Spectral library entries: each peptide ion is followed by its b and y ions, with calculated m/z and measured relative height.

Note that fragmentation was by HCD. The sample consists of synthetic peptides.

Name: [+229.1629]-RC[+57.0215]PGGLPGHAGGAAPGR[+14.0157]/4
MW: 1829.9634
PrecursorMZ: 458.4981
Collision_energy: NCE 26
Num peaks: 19
172.11 6 y(3)^2
189.13 4 y(1)
273.65 5 b(2)^2
343.21 17 y(3)
387.88 63 b(9)^3
411.56 32 b(10)^3
414.25 12 y(4)
430.56 22 b(11)^3
435.74 10 b(6)^2
449.57 22 b(12)^3
473.25 12 b(13)^3
481.25 6 y(11)^2
485.28 10 y(5)
496.93 11 b(14)^3
512.78 100 b(8)^2
542.30 22 y(6)
581.31 36 b(9)^2
599.33 61 y(7)
670.36 41 y(8)

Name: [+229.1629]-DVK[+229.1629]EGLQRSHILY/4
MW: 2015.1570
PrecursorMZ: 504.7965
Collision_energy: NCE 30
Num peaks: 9
182.08 9 y(1)
295.17 7 y(2)
465.79 1 b(4)^2
491.29 1 b(9)^3
494.30 1 b(5)^2
536.98 100 b(10)^3
574.67 79 b(11)^3
612.37 24 b(12)^3
804.96 7 b(10)^2

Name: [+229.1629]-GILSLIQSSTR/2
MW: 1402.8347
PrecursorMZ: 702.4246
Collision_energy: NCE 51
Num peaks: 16
175.12 56 y(1)
276.17 11 y(2)
287.19 94 b(1)
363.20 7 y(3)
400.28 66 b(2)
450.23 8 y(4)
513.36 60 b(3)
559.33 1 y(10)^2
578.29 4 y(5)
600.39 100 b(4)
691.37 3 y(6)
713.48 25 b(5)
804.46 2 y(7)
826.56 3 b(6)
891.49 3 y(8)
1004.57 2 y(9)

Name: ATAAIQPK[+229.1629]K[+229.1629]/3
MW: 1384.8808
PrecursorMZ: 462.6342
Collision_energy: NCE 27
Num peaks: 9
173.09 6 b(2)
244.13 6 b(3)
315.17 18 b(4)
376.28 7 y(1)
415.80 100 y(3)^2
479.83 71 y(4)^2
536.37 57 y(5)^2
571.89 31 y(6)^2
607.41 59 y(7)^2

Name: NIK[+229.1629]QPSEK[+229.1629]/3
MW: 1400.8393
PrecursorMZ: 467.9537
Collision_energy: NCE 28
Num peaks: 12
228.13 24 b(2)
293.20 16 b(3)^2
345.21 45 y(4)^2
357.23 14 b(4)^2
376.28 17 y(1)
505.32 19 y(2)
585.39 35 b(3)
587.86 70 y(6)^2
592.35 19 y(3)
689.40 100 y(4)
713.45 20 b(4)
817.46 4 y(5)

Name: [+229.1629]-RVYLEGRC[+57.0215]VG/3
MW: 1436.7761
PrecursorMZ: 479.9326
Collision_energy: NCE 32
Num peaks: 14
175.11 8 y(2)
193.64 20 b(1)^2
243.17 8 b(2)^2
324.71 10 b(3)^2
381.25 12 b(4)^2
386.27 5 b(1)
445.77 34 b(5)^2
474.28 20 b(6)^2
548.26 71 y(5)
552.33 29 b(7)^2
677.30 100 y(6)
790.39 37 y(7)
953.45 18 y(8)
1052.52 10 y(9)

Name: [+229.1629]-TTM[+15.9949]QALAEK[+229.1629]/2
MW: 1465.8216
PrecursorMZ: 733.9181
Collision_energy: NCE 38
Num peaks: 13
331.22 55 b(1)
376.28 100 y(1)
432.27 50 b(2)
505.32 51 y(2)
576.36 68 y(3)
579.30 10 b(3)
689.44 48 y(4)
707.36 12 b(4)
760.48 44 y(5)
778.40 15 b(5)
888.54 26 y(6)
891.48 15 b(6)
1091.56 9 b(8)

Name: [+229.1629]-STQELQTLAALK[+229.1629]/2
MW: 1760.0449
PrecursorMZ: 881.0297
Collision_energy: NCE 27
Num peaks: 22
317.20 23 b(1)
376.28 100 y(1)
418.25 16 b(2)
489.36 48 y(2)
546.31 23 b(3)
560.40 53 y(3)
631.43 60 y(4)
675.35 46 b(4)
744.52 28 y(5)
788.44 38 b(5)
845.57 39 y(6)
916.49 34 b(6)
973.62 24 y(7)
1017.54 16 b(7)
1086.71 18 y(8)
1130.63 21 b(8)
1201.66 23 b(9)
1215.75 8 y(9)
1272.70 20 b(10)
1343.81 5 y(10)
1385.78 18 b(11)
1444.86 7 y(11)

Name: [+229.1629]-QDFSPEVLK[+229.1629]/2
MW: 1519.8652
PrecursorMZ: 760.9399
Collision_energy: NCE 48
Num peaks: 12
358.23 37 b(1)
359.24 3 y(4)^2
376.28 33 y(1)
473.26 100 b(2)
489.36 15 y(2)
588.43 5 y(3)
620.32 14 b(3)
707.36 11 b(4)
717.47 1 y(4)
804.41 1 b(5)
814.52 3 y(5)
933.45 6 b(6)